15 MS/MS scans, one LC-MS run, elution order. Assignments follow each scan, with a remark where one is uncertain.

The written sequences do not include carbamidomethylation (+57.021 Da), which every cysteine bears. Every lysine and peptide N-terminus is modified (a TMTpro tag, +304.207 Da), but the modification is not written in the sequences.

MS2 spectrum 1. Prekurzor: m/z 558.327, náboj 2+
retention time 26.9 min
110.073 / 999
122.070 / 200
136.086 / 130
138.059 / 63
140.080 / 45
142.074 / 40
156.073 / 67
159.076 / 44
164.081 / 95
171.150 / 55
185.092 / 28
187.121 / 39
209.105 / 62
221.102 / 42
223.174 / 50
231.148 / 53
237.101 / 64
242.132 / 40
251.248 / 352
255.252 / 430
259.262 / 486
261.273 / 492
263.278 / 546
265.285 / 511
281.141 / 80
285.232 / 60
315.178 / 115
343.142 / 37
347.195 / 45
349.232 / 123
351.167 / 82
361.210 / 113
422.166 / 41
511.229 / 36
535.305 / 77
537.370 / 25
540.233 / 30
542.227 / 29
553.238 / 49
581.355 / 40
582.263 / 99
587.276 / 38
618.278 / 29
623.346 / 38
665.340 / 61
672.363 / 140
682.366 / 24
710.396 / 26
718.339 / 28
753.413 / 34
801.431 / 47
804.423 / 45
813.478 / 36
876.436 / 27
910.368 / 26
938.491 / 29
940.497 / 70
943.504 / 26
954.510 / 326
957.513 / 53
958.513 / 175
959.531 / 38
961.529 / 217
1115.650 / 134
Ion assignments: none made
ID: not identified

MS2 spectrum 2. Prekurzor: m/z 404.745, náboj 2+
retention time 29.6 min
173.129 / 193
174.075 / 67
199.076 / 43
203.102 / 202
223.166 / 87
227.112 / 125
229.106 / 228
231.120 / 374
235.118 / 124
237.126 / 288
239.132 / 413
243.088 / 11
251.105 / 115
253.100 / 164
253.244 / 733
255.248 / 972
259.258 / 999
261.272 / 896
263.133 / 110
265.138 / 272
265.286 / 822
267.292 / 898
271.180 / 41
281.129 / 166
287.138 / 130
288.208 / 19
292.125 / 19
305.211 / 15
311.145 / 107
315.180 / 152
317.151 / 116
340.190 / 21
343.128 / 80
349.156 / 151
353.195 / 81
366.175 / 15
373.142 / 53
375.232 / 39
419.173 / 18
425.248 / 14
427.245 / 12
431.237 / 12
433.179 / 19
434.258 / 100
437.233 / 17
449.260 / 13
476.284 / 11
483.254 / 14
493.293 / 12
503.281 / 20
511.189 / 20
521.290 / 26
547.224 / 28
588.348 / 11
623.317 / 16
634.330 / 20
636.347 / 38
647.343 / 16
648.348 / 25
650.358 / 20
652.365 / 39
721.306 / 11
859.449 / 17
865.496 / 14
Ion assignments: none made
ID: no peptide assigned

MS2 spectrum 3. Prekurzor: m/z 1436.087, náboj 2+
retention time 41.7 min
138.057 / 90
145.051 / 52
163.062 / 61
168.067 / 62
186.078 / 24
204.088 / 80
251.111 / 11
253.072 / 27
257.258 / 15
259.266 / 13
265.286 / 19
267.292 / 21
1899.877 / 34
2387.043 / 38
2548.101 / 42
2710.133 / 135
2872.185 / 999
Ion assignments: none made
ID: no confident match

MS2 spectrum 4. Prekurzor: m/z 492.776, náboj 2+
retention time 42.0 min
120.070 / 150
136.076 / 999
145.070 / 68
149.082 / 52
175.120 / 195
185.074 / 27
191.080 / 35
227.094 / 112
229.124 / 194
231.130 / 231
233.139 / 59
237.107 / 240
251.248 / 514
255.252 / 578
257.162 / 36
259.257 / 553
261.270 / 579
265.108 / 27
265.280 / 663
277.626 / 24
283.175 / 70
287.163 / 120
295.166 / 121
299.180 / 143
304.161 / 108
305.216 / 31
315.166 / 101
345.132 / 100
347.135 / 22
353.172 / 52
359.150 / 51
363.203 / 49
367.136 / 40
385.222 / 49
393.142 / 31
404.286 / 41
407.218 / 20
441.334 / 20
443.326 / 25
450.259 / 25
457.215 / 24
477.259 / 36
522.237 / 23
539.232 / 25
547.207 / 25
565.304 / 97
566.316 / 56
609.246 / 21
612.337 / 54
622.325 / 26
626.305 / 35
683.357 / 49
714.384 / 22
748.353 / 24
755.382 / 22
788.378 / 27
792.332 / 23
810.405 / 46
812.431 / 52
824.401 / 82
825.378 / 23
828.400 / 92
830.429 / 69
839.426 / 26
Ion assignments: none made
ID: unknown

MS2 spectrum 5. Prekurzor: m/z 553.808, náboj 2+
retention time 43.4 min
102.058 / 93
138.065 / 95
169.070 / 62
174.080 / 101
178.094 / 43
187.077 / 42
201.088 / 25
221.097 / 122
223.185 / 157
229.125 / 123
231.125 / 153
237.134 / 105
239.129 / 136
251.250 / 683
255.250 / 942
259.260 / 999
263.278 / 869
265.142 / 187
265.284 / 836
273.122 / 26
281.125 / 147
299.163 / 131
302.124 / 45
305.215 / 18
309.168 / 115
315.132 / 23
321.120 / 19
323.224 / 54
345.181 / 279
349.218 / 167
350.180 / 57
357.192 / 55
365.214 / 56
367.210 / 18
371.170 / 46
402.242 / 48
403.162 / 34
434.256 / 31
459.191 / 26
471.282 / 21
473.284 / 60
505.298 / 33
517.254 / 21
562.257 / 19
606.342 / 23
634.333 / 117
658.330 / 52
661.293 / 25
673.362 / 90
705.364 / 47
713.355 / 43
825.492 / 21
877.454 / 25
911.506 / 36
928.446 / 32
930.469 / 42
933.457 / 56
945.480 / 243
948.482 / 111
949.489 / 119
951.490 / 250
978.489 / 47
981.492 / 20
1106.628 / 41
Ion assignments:
| m/z | ion |
|---|---|
| 402.242 | y3 |
| 473.284 | y4 |
| 673.362 | y6 |
| 434.256 | b1 |
| 505.298 | b2 |
| 634.333 | b3 |
| 705.364 | b4 |
| 606.342 | a3 |
| 305.215 | tag ion |
ID: EAEANLR, less likely

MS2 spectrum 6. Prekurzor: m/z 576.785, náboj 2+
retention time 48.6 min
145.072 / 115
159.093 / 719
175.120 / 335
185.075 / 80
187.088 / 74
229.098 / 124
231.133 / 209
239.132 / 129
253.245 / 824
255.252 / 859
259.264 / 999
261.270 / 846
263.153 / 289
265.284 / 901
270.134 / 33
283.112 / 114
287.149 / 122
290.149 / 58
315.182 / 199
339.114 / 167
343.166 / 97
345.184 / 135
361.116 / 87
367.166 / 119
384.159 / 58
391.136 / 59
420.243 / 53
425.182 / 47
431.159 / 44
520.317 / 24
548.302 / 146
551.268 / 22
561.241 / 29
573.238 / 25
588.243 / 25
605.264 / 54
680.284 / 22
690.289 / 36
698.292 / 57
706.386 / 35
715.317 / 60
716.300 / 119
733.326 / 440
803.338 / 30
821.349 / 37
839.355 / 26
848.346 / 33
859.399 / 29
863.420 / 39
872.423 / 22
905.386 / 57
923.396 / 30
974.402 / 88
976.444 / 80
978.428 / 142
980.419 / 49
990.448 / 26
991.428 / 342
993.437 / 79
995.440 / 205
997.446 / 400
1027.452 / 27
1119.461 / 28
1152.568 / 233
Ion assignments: none made
ID: not identified

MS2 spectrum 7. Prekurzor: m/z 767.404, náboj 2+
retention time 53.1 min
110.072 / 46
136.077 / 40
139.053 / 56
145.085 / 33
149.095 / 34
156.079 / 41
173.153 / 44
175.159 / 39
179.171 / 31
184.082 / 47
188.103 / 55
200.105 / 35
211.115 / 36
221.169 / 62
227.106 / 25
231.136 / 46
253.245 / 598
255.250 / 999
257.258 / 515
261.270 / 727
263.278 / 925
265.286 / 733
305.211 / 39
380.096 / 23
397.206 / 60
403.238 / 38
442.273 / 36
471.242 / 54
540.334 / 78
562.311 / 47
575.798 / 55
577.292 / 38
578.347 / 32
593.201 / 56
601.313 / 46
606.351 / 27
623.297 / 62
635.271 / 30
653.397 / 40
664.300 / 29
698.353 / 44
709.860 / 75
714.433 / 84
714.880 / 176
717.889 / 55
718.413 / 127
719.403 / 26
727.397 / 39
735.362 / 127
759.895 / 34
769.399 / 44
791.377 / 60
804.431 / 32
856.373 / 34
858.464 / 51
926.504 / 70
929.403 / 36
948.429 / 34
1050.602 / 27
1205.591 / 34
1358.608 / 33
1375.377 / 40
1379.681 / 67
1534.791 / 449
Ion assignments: none made
ID: no peptide assigned

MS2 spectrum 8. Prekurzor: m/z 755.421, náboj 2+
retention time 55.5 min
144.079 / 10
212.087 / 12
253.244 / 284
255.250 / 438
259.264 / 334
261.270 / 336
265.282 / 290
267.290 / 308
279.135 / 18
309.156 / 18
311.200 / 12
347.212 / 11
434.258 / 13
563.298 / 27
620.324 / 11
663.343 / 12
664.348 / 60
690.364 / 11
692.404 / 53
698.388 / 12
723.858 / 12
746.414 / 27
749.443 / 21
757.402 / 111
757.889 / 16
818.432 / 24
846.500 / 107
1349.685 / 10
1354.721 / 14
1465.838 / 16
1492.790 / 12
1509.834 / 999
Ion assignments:
| m/z | ion |
|---|---|
| 749.443 | y5 |
| 846.500 | y6 |
| 434.258 | b1 |
| 563.298 | b2 |
| 664.348 | b3 |
| 818.432 | b5 |
| 746.414 | precursor-H2O 2+ |
| 1509.834 | precursor |
ID: EETPGPGSK, highly likely
Explained intensity: 35%
Cleavages seen: 5 of 8
Protein match: p21-activated protein kinase-interacting protein 1 (Pak1ip1, G3HST8)
Stretches of unproven order: P6-K9

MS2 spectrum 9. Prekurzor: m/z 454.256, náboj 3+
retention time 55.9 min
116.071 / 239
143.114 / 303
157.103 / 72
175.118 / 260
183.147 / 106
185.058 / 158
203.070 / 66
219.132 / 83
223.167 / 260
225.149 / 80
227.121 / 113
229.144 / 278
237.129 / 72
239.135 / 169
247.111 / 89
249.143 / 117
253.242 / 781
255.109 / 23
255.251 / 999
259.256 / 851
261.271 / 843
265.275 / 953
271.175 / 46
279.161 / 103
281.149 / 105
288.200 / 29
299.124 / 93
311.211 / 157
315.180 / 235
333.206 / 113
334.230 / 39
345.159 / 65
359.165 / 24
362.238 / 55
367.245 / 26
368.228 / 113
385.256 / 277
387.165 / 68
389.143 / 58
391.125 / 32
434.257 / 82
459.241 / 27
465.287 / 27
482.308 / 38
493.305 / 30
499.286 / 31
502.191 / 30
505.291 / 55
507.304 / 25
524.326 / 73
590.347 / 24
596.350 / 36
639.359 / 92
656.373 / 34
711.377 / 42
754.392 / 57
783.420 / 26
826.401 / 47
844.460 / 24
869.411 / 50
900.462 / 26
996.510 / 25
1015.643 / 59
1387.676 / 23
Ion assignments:
| m/z | ion |
|---|---|
| 175.118 | y1 |
| 288.200 | y2 |
| 385.256 | y3 |
| 656.373 | y5 |
| 362.238 | b1 |
| 590.347 | b3 |
| 271.175 | y2-NH3 |
| 367.245 | y3-H2O |
| 368.228 | y3-NH3 |
| 524.326 | y4-NH3 |
| 639.359 | y5-NH3 |
| 754.392 | y6-NH3 |
| 869.411 | y7-NH3 |
ID: GLDDDRPLR, highly likely
Explained intensity: 12%
Cleavages seen: 6 of 8
Protein match: Eukaryotic translation initiation factor 3 subunit A (EIF3A, A0A061IEX0)
Stretches of unproven order: L2-D3, D5-R6

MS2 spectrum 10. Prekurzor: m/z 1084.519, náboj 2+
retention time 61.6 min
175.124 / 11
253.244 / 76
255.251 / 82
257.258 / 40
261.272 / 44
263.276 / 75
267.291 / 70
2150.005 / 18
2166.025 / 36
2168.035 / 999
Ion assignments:
| m/z | ion |
|---|---|
| 2168.035 | precursor |
ID: SQGDMQDLNGNNQSVTR, about even

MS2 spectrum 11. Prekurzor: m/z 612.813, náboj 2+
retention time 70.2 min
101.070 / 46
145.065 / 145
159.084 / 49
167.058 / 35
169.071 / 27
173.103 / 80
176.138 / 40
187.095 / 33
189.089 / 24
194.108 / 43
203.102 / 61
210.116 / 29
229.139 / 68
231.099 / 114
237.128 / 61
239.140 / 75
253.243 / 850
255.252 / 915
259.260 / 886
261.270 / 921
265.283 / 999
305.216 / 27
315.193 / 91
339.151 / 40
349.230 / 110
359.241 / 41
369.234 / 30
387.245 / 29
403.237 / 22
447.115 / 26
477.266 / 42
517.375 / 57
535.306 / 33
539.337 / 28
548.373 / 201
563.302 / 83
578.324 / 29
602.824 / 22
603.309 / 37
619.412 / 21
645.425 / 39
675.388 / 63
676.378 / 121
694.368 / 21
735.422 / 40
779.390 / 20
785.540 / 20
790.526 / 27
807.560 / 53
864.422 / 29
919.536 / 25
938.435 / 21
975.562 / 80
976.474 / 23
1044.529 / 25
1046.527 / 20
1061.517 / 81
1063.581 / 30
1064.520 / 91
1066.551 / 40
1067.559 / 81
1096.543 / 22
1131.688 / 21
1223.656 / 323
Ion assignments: none made
ID: no peptide assigned

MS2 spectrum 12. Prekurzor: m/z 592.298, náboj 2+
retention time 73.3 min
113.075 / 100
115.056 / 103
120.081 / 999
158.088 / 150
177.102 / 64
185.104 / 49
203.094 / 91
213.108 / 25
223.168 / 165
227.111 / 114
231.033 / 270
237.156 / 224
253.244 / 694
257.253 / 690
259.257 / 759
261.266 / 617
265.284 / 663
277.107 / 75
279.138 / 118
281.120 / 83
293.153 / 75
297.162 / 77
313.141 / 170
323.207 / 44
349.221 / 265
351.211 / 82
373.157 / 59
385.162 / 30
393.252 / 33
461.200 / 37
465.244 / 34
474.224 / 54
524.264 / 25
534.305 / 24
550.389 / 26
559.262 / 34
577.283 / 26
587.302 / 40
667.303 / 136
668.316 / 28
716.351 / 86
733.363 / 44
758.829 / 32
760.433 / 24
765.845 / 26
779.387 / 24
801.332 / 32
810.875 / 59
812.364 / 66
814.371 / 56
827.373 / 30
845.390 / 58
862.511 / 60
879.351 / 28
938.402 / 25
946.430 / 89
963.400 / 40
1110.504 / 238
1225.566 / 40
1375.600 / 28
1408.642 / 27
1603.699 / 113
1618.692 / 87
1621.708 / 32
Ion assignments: none made
ID: no peptide assigned

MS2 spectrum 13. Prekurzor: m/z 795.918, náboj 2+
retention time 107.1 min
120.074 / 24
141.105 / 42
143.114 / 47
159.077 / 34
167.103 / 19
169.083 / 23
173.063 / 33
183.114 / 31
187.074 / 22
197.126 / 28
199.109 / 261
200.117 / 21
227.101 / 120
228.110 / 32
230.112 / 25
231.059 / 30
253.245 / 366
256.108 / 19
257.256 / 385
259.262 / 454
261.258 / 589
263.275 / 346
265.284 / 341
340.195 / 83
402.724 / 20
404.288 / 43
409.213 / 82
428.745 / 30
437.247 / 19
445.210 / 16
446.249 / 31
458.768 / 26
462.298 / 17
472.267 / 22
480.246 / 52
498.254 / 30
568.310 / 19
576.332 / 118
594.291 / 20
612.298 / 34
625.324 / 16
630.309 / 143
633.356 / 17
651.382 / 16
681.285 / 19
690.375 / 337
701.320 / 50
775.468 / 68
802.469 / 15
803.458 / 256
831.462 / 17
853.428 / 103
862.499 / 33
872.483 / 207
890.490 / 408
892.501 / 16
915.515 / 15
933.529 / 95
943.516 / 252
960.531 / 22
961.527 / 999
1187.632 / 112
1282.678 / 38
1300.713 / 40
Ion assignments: none made
ID: no peptide assigned

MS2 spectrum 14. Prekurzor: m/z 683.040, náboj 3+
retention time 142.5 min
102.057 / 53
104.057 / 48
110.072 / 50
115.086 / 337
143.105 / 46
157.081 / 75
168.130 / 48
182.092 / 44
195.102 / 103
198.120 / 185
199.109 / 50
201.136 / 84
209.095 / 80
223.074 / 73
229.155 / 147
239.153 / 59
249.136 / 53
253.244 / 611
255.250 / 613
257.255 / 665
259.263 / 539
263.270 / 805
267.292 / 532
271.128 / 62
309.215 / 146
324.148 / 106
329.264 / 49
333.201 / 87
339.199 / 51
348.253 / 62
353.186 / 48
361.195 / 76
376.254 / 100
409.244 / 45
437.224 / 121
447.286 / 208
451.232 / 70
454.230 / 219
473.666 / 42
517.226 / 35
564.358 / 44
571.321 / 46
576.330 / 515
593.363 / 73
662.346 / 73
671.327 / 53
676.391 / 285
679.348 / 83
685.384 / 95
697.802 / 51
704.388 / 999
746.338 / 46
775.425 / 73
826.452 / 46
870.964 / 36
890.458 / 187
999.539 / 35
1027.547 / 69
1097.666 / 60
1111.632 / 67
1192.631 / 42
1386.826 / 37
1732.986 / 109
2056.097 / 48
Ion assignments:
| m/z | ion |
|---|---|
| 229.155 | y2 |
| 376.254 | b1 |
| 447.286 | b2 |
| 576.330 | b3 |
| 704.388 | b4 |
| 1027.547 | b7 |
| 890.458 | y8-NH3 |
| 348.253 | a1 |
| 676.391 | a4 |
| 999.539 | a7 |
| 454.230 | int. PQLD |
| 662.346 | int. PPELPQ |
ID: AAEQPPELPQLDPQPL, more likely than not

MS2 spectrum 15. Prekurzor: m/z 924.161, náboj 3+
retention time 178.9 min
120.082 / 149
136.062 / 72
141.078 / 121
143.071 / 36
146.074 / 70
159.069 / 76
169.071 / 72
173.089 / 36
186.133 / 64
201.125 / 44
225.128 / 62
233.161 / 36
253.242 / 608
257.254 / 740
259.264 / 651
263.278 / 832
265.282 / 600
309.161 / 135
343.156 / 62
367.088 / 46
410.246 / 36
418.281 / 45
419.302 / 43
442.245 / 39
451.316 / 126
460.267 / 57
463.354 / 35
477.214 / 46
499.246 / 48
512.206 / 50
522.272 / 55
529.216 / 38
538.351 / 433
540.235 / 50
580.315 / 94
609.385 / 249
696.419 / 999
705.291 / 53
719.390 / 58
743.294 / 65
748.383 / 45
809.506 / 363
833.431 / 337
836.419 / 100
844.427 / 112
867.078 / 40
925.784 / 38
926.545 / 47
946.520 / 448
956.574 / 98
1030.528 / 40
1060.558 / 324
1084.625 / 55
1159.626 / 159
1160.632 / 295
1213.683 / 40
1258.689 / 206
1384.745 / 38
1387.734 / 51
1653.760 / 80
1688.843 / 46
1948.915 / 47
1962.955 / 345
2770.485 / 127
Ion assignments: none made
ID: unknown
Seems to contain ions of: LGEDNINVVEGNEQFISASK/3 at m/z 924.49, with y2 538.351, y3 609.385, y4 696.419, b4 719.390, y5 809.506, b5 833.431, b6 946.520, y6 956.574, b7 1060.558, y7 1084.625, b8 1159.626, y8 1213.683, b9 1258.689, y10 1384.745, b10 1387.734

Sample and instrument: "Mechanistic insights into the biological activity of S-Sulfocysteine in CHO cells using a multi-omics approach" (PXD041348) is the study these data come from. The sample material stems from Cricetulus griseus. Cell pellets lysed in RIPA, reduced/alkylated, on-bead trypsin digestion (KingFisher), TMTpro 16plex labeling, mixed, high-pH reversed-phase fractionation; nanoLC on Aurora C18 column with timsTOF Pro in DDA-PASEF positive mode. The digestion used trypsin. Which instrument? timsTOF Pro.